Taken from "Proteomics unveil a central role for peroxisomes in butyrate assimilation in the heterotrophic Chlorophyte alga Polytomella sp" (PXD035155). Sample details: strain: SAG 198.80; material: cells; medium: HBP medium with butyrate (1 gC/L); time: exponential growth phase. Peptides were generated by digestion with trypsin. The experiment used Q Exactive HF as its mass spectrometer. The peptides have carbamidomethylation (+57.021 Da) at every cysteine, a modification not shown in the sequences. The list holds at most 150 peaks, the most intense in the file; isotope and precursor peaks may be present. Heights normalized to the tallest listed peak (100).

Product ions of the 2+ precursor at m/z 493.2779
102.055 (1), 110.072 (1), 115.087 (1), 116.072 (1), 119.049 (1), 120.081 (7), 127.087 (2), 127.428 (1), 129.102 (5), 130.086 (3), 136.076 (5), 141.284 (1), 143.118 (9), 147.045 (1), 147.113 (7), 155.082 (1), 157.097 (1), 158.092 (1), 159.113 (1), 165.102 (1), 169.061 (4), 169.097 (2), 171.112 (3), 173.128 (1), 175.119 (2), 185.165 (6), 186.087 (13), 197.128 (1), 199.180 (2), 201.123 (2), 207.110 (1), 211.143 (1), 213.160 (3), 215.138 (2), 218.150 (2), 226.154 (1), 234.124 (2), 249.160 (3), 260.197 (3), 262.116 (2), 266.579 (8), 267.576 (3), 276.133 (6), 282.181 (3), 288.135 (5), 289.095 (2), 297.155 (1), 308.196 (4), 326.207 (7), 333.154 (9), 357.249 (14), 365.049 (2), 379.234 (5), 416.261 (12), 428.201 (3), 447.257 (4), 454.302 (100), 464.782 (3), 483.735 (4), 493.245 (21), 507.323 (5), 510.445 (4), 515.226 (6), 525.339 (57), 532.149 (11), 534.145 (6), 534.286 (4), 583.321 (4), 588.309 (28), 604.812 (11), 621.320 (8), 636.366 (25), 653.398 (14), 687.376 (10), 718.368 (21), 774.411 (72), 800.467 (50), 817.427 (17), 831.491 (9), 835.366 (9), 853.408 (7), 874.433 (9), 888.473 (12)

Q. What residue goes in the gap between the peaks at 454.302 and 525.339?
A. The gap is 71.037, which matches alanine (A), residue mass 71.037.

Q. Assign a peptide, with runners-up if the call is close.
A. ANFQAPPLK (prob. 99%)

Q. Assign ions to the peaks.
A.
120.081 immonium F
129.102 y1-H2O
130.086 y1-NH3
147.113 y1
158.092 a2
169.061 b2-NH3
169.097 internal AP
186.087 b2
211.143 internal PL
260.197 y2
276.133 internal FQ
297.155 internal QAP
308.196 internal PPL
333.154 b3
357.249 y3
379.234 internal APPL
454.302 y4
515.226 b5-NH3
525.339 y5
636.366 y6-NH3
653.398 y6
800.467 y7